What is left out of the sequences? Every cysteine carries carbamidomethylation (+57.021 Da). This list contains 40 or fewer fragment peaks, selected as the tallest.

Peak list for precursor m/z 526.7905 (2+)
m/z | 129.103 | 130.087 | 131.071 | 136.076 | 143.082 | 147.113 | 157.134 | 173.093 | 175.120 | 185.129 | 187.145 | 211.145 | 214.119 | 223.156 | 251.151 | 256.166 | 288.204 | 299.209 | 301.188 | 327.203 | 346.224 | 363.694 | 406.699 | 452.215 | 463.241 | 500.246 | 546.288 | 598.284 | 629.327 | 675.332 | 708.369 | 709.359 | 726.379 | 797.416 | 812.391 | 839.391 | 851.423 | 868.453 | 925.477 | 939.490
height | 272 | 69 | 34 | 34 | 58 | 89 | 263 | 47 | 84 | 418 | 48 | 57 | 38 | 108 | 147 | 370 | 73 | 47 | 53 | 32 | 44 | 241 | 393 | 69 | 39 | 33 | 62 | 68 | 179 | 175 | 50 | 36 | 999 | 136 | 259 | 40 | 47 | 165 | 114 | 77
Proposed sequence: LAAAPPQEQK (99%)
Modifications: none
Elemental formula: C46H77N13O15
Calculated mass: 1051.5662 Da
Mass error: +0.2 ppm
Explained intensity: 66%
Protein's organism: Homo sapiens
Neutral mass: 1051.566 Da
Termini: one end was not made by the enzyme
Order not shown by the fragments: P6-Q9
Peak annotations: 129.103 [y1-H2O]; 130.087 [y1-NH3]; 143.082 [int. AA]; 147.113 [y1]; 157.134 [a2]; 185.129 [b2]; 214.119 [int. AAA]; 256.166 [b3]; 299.209 [a4]; 327.203 [b4]; 363.694 [y6++]; 452.215 [int. PPQE]; 629.327 [y5]; 708.369 [y6-H2O]; 709.359 [y6-NH3]; 726.379 [y6]; 797.416 [y7]; 851.423 [y8-NH3]; 868.453 [y8]; 939.490 [y9]

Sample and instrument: Species sampled: Homo sapiens. The study characterises the protein content of stress granules in a neural human cell model carrying wild-type FUS or the ALS-linked FUS P525L mutant. Stress granules induced by arsenite were immunoprecipitated through GFP-tagged G3BP1, with beads-only controls, in triplicate. Proteins were digested with trypsin. Spectra from Orbitrap Exploris 480, fragmentation method HCD.